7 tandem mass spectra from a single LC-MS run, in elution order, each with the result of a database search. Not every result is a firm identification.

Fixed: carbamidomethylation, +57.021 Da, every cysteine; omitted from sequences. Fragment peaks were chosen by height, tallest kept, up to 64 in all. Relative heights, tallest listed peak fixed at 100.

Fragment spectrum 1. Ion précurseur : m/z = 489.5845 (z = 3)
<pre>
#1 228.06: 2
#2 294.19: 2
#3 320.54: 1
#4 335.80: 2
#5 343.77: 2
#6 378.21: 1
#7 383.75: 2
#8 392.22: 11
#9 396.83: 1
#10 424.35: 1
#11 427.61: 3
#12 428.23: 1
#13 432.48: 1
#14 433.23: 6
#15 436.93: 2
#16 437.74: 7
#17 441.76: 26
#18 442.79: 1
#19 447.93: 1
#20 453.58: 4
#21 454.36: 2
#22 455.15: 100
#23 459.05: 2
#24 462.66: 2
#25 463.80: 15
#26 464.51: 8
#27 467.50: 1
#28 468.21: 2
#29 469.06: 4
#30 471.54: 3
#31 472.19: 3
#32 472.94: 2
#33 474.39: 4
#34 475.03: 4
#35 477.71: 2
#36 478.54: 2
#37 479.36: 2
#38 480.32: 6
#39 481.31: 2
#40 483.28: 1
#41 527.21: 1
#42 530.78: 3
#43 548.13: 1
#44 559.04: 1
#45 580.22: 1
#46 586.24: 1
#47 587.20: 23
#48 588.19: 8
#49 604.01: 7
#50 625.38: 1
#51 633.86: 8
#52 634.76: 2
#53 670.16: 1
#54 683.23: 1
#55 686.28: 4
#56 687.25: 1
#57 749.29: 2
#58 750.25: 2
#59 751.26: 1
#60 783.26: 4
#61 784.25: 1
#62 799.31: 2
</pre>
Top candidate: no confident match

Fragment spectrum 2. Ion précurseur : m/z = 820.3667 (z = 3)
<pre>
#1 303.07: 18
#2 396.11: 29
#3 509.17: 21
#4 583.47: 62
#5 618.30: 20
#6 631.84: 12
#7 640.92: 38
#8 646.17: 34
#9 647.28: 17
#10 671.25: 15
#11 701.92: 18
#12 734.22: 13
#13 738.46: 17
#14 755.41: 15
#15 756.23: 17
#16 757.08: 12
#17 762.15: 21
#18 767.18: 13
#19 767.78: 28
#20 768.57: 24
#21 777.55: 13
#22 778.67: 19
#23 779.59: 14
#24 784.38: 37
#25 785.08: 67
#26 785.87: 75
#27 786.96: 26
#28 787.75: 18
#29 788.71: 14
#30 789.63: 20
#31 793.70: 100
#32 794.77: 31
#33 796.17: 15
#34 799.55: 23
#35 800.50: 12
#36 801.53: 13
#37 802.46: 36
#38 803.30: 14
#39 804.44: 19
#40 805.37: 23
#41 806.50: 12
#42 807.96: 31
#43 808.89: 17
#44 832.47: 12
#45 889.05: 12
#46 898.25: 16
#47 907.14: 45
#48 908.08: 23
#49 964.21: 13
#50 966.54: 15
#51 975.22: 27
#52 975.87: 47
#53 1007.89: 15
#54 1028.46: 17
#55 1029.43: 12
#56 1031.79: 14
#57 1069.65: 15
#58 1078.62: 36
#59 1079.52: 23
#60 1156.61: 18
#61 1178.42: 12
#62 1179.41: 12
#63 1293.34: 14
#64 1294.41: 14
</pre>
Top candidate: not identified

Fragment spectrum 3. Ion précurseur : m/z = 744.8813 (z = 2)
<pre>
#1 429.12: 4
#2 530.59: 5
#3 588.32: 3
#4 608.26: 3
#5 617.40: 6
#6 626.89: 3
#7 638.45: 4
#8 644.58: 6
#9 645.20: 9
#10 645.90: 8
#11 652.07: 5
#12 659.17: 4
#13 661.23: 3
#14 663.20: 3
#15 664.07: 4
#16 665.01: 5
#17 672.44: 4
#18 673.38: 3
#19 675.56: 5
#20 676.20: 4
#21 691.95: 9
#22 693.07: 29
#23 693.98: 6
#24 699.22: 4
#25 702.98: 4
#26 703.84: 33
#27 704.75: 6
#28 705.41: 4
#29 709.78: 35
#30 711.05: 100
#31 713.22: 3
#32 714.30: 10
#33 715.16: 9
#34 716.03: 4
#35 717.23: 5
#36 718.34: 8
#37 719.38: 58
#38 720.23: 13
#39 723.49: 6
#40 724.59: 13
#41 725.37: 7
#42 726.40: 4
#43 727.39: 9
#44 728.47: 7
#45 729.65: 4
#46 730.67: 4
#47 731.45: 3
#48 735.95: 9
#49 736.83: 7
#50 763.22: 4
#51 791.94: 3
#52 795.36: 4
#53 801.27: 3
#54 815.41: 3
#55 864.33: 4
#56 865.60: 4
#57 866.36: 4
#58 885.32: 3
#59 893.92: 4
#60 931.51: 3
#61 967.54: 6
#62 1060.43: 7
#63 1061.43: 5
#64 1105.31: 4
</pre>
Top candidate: TVLDPVTGDLSDTR (confidence 45%)
Peaks accounted for: b4 (429.12), y12^2 (645.20), p-H2O^2 (735.95), y8 (864.33), y10 (1060.43), y10 iso1 (1061.43)

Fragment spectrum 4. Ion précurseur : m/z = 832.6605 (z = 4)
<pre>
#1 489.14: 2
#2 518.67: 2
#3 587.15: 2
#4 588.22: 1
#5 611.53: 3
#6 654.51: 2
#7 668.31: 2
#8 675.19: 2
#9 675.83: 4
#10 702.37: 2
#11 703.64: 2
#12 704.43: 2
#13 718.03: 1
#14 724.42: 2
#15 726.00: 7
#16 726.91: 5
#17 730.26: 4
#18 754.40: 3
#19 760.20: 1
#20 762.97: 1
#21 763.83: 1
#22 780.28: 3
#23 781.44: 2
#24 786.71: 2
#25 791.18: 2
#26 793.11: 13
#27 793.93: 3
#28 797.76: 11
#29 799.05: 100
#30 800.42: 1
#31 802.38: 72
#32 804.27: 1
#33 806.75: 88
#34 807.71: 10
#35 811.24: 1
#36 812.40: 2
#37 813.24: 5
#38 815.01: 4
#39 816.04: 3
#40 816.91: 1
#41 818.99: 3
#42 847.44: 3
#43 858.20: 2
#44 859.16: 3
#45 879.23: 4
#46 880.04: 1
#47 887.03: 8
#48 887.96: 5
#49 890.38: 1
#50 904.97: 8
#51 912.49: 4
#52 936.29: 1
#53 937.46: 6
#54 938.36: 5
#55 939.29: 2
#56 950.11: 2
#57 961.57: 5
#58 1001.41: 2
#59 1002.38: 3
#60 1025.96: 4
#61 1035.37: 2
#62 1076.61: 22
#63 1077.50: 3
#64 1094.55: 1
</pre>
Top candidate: none found

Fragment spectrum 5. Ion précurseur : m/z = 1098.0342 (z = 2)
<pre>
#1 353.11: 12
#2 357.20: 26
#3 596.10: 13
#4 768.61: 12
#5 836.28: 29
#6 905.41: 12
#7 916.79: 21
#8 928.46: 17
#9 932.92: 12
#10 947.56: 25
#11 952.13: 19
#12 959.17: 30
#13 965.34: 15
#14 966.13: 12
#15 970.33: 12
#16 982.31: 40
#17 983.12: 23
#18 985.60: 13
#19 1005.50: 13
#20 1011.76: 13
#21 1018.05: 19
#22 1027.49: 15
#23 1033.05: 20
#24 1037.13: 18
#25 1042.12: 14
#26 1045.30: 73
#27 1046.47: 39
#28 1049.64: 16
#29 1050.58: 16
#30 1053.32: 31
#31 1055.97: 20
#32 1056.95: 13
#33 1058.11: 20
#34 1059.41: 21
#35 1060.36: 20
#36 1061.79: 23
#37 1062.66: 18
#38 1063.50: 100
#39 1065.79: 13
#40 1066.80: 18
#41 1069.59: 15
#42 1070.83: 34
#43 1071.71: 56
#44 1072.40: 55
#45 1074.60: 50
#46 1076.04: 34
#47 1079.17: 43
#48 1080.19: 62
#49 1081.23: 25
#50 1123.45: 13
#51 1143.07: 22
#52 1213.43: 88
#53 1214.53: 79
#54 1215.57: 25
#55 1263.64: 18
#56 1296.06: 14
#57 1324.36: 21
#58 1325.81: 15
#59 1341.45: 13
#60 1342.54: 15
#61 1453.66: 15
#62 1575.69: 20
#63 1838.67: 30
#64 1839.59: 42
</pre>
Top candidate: VMQNFSFQPCQETQIPLK (confidence 90%)
Peaks accounted for: y3 (357.20), b7-H2O (836.28), b8-NH3 (965.34), b8 (982.31), b8 iso1 (983.12), b9 (1079.17), y10 (1213.43), y10 iso1 (1214.53), y11 (1341.45), y13 (1575.69), b15 (1838.67), b15 iso1 (1839.59)

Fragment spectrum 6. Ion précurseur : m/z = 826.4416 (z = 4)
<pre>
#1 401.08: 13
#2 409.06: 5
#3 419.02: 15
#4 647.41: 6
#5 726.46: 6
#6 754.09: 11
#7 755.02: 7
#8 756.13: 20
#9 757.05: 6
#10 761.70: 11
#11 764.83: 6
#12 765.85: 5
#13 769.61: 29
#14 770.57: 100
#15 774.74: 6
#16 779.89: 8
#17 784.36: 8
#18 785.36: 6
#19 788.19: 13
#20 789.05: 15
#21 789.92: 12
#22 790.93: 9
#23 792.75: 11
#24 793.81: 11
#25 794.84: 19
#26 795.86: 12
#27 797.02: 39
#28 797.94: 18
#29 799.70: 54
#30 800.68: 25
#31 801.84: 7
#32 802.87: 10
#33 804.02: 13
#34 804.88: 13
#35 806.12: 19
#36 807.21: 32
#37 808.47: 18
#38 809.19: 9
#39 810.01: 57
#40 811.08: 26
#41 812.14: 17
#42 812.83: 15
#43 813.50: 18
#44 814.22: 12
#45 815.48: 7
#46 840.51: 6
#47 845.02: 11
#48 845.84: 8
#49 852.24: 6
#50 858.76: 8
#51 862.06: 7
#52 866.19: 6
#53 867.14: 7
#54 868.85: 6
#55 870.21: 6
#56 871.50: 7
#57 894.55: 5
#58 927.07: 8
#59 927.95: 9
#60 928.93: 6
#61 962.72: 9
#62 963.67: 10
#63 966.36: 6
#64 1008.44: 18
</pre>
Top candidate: KEVLPQLVDAVTSAQTPDSLEAILDFLDFK (confidence 60%)
Peaks accounted for: b12^2 (647.41), b14^2 (726.46), y6 (784.36), b7 (808.47)

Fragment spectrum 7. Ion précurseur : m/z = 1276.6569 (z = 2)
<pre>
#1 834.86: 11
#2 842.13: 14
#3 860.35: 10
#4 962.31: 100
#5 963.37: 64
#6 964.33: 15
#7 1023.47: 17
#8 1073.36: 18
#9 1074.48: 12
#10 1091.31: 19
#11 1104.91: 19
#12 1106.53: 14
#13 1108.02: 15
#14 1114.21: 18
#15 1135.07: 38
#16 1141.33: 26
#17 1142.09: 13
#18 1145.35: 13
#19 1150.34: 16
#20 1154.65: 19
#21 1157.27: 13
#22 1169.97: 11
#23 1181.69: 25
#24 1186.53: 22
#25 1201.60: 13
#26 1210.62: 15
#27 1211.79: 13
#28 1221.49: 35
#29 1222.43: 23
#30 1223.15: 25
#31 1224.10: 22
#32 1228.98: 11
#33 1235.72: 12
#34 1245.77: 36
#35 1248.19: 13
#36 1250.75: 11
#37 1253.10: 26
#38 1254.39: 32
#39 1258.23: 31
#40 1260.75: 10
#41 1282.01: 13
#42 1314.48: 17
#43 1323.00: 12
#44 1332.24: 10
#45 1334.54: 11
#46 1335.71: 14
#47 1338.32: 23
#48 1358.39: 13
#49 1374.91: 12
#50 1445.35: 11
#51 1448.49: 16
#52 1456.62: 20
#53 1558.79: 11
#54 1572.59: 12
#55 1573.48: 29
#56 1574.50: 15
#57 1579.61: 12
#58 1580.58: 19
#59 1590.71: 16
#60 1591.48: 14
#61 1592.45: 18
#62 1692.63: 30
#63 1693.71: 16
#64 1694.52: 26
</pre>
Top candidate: FSWSPVGVLMNIMQPASYLLNGK (confidence 90%)
Peaks accounted for: b8-H2O (842.13), b8 (860.35), y9 (962.31), y9 iso1 (963.37), y11 (1221.49), y11 iso1 (1222.43), b12-NH3 (1314.48), y12 (1334.54), y13 (1448.49), b14-H2O (1572.59), y14 (1579.61), b14 (1590.71), y15 (1692.63), y15 iso1 (1693.71)

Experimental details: The sample: material: liver. Digestion: trypsin. Frag. method: CID. Fragment m/z values are accurate only to about 0.5.